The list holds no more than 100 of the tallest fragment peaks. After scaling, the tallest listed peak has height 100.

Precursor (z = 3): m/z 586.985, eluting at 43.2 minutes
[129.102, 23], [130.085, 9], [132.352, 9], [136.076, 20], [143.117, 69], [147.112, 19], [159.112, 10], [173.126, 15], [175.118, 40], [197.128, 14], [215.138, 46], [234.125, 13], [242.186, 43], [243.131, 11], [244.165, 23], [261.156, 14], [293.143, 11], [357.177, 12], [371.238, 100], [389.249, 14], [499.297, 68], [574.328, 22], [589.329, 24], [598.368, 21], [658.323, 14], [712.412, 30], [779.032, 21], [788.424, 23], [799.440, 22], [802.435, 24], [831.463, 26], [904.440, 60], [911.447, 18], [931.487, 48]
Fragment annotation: y1 +R 175.118, y3 +PV 371.238, y4 +Q 499.297, y5 +V 598.368, y6 +N 712.412, y7 +S 799.440, b5 589.329, b7 +LE 831.463, y8-NH3 911.447
Best match: AKEIFLEESNVQPVR
How sure: very strong
Modified residues: none; Chemical formula: C78H127N21O25; Theoretical neutral mass: 1757.9312 Da; Share of listed intensity explained: 37%; Backbone bonds with an ion: 8 of 14; Precursor neutral mass: 1757.933 Da; Order taken from the database: A1-F5, L6-E7, P13-V14

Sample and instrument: The sample was obtained from Paramecium tetraurelia. The protease used was trypsin. The experiment used timsTOF Pro 2 as its mass spectrometer.